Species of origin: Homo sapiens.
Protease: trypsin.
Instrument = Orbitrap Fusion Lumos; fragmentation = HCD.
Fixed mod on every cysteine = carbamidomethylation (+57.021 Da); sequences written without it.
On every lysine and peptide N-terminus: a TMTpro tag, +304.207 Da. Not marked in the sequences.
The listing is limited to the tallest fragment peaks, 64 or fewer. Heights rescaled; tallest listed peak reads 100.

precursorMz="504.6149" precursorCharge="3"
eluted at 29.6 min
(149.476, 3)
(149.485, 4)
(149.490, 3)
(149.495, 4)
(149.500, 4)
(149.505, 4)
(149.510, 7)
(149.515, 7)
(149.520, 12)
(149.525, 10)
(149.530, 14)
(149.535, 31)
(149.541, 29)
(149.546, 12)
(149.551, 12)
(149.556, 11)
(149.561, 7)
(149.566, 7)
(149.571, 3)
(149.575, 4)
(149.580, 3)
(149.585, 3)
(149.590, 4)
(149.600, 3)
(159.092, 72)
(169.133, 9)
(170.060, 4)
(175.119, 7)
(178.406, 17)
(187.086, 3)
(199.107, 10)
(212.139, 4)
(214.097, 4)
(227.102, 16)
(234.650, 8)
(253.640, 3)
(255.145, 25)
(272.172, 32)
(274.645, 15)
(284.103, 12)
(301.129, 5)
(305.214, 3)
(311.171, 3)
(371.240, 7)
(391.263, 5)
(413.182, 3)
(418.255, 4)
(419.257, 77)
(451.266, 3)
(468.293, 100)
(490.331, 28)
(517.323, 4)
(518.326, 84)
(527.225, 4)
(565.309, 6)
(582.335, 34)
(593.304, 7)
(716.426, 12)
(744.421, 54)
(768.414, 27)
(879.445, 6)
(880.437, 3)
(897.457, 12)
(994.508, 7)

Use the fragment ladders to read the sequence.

The neutral mass is 1510.823 Da for the 3+ precursor at m/z 504.6149.

y fragments, read from the C-terminus, starting with one water and one proton (19.018):
y1 175.119: +156.101 = R
y2 272.172: +97.053 = P
y3 371.240: +99.068 = V
y4 468.293: +97.053 = P
y5 582.335: +114.042 = N
y6 768.414: +186.079 = W
y7 897.457: +129.043 = E
y8 994.508: +97.051 = P
From the end of the y ladder to the whole peptide (MH+): 517.32 = a gap (could be G + R, or N + V, after taking off the terminal +304.21, in either order)

Start at 1.007 (a proton) and follow the b series from the N-terminus:
b1 419.257: +418.250 = N with the terminal +304.21
b2 518.326: +99.069 = V
b4 744.421: +226.095 = a gap (could be E + P, in either order)

Peptide: NVPEWNPVPR | calculated mass: 1510.822 Da.

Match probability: 99%
What each peak is: y1 175.119 | y2 272.172 | y3 371.240 | y4 468.293 | y4(2+) 234.650 | y5 582.335 | y6 768.414 | y7 897.457 | y8 994.508 | b1 419.257 | b2 518.326 | b4 744.421 | y2-NH3 255.145 | y4-NH3 451.266 | y5-NH3 565.309 | y7-H2O 879.445 | y7-NH3 880.437 | a1 391.263 | a2 490.331 | a4 716.426 | int PE-CO 199.107 | int PE 227.102 | int WN 301.129 | int NPV 311.171 | int PEW 413.182 | int PEWN 527.225 | W immonium 159.092 | tag ion 305.214